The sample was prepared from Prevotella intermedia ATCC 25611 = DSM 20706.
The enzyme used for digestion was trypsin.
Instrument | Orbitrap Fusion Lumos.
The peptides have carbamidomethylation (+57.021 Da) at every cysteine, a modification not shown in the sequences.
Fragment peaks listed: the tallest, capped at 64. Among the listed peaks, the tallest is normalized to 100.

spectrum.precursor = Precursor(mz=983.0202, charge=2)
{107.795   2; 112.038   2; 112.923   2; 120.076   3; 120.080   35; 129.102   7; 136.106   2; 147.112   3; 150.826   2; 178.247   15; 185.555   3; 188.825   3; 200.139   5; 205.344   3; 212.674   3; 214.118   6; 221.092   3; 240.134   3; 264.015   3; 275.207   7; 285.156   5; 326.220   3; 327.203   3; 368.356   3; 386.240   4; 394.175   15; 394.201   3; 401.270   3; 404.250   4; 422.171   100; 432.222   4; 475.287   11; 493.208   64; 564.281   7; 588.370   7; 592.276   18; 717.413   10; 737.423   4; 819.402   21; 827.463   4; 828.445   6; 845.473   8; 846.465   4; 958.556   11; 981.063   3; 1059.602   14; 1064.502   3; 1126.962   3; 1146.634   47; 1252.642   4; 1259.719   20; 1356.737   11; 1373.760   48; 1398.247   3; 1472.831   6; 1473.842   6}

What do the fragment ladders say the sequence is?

The neutral mass is 1964.026 Da for the 2+ precursor at m/z 983.0202.

Start at 19.018 (water plus a proton) and follow the y series from the C-terminus:
y1 147.112: +128.094 = K
y2 275.207: +128.095 = K
y3 404.250: +129.043 = E
y4 475.287: +71.037 = A
y5 588.370: +113.083 = L/I
y6 717.413: +129.043 = E
y7 845.473: +128.060 = Q
y8 958.556: +113.083 = L/I
y9 1059.602: +101.046 = T
y10 1146.634: +87.032 = S
y11 1259.719: +113.085 = L/I
y12 1373.760: +114.041 = N
y13 1472.831: +99.071 = V
Final y -> MH+: 492.20 = a stretch that the mass alone does not identify

b fragments, read from the N-terminus, starting with one proton (1.007):
b 112.038: +111.031 = a stretch that the mass alone does not identify
b 422.171: +310.133 = a gap that may be F + Y (this step gives no order)
b 493.208: +71.037 = A
b 592.276: +99.068 = V
b 819.402: +227.126 = a gap that may be A + R, or L/I + N, or Q + V (this step gives no order)

These singly charged ions give only part of the sequence: (111.031 Da)(310.133 Da)AVNLSTLQELAEKK. Any L could be I.

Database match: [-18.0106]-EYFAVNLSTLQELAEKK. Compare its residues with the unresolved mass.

- [-18.0106]-E: calculated 111.032, observed 111.031
- YF: calculated 310.132, observed 310.133
The peptide's calculated mass is 1964.025 Da.

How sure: 90%
Identified fragments:
ion	m/z
b3	422.17
b4	493.21
y12	1373.76
y10	1146.63
imm. F	120.08
b7	819.40
y11	1259.72
b5	592.28
a3	394.18
y9	1059.60
y12-NH3	1356.74
y8	958.56
y4	475.29
y6	717.41
y7	845.47
y2	275.21
a5	564.28
y5	588.37
y1-H2O	129.10
y13 13C	1473.84
y7-NH3	828.45
y13	1472.83
internal VN	214.12
internal AVN	285.16
internal FAVN	432.22
y7-H2O	827.46
y3	404.25
y3-H2O	386.24
internal VNL	327.20
y1	147.11
b1	112.04